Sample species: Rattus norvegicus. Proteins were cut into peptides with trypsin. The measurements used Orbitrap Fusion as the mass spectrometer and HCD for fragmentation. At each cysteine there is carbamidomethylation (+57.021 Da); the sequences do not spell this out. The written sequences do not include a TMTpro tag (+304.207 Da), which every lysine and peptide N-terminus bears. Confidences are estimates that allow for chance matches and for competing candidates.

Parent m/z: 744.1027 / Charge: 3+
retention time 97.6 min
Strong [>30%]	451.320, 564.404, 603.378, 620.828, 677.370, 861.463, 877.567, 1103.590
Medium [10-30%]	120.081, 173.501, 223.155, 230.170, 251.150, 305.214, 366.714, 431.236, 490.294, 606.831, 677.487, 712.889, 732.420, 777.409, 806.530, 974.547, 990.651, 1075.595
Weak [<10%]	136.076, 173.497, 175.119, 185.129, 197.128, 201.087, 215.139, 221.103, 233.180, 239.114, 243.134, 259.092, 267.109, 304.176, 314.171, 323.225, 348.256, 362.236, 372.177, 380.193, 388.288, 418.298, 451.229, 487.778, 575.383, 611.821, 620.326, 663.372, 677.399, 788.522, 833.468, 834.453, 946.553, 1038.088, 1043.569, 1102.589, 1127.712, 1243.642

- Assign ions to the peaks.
  451.320 y1, 564.404 y2, 677.487 y3, 806.530 y4, 877.567 y5, 990.651 y6, 1127.712 y7, 362.236 b1, 490.294 b2, 603.378 b3, 732.420 b4, 861.463 b5, 974.547 b6, 1103.590 b7, 620.828 b8++, 677.370 b9++, 712.889 b10++, 777.409 b11++, 788.522 y4-H2O, 611.821 b8-H2O++, 575.383 a3, 833.468 a5, 946.553 a6, 1075.595 a7, 185.129 LA internal, 201.087 AE internal, 215.139 IE-CO internal, 223.155 HL-CO internal, 239.114 EH-CO internal, 243.134 IE internal, 251.150 HL internal, 259.092 EE internal, 267.109 EH internal, 314.171 LAE internal, 372.177 IEE internal, 380.193 LEH internal, 451.229 EHLA internal, 305.214 tag ion

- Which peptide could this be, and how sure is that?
  1. GQIEELEHLAEILK - 99%

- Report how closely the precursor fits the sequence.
  Calc. m/z 744.1028, error -0.1 ppm.

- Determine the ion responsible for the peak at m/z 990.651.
  The identity of the m/z 990.651 peak is y6: the last 6 residues (LAEILK), charge 1+.